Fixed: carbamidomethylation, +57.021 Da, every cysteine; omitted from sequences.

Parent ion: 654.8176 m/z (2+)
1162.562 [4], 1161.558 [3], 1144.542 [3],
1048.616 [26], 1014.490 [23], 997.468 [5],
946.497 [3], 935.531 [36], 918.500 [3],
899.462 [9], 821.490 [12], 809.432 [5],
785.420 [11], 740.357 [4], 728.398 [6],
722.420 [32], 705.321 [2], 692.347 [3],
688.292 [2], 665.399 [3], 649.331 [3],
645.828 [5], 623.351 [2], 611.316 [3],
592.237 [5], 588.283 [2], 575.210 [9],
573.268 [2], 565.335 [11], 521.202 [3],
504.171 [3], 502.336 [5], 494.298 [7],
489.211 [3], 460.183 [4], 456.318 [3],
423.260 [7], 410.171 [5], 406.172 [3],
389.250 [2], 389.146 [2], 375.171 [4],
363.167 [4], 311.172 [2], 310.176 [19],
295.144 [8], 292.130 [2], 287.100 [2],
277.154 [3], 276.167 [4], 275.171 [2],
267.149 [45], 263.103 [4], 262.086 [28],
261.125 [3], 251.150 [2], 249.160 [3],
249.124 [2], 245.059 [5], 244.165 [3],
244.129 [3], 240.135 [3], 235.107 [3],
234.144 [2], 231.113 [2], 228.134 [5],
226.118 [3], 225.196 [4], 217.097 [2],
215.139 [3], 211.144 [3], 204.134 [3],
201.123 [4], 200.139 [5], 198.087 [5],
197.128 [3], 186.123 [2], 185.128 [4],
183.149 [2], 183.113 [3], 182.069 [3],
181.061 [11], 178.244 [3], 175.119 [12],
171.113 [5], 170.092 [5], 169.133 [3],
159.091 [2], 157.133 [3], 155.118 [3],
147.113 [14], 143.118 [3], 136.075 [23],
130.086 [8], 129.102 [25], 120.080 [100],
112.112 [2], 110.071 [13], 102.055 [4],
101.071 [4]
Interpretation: FFDNGYAAIYK
Confidence in the match: 99%
Competing matches: none found
Calculated monoisotopic mass: 1307.6186 Da
Intensity explained: 49%
Bonds covered: 10 of 10
Residues the ladder does not order: none
Peak annotations: 120.08: imm F, 129.10: y1-H2O, 130.09: y1-NH3, 136.08: imm Y, 147.11: y1, 157.13: int(AI-CO), 185.13: int(AI), 235.11: int(YA), 249.16: int(IY-CO), 263.10: int(FD), 267.15: a2, 277.15: int(IY), 287.10: int(DNG), 292.13: int(GYA), 295.14: b2, 310.18: y2, 363.17: int(GYAA), 406.17: int(NGYA), 410.17: b3, 423.26: y3, 494.30: y4, 565.34: y5, 728.40: y6, 785.42: y7, 899.46: y8, 997.47: y9-NH3, 1014.49: y9, 1144.54: y10-NH3, 1161.56: y10, 1162.56: y10 M+1
Probable co-eluting peptide: NM(ox)INVGYLITR (2+, m/z 655.35): 175.12: y1, 262.09: b2, 276.17: y2, 375.17: b3, 389.25: y3, 489.21: b4, 502.34: y4, 588.28: b5, 665.40: y5, 722.42: y6, 821.49: y7, 935.53: y8, 1048.62: y9

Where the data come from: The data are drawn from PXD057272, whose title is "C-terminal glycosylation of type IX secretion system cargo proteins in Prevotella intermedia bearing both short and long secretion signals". Material from Prevotella intermedia ATCC 25611 = DSM 20706 was analysed. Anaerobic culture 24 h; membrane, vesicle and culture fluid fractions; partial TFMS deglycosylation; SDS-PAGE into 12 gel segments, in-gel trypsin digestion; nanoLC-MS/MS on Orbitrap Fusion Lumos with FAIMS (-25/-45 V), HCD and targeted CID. The sample: strain: ATCC 25611; medium: brain-heart infusion and tryptic soy broth with hemin, vitamin K and cysteine; time: 24 h growth. The peptides come from proteins digested with trypsin. Spectra were acquired on Orbitrap Fusion Lumos.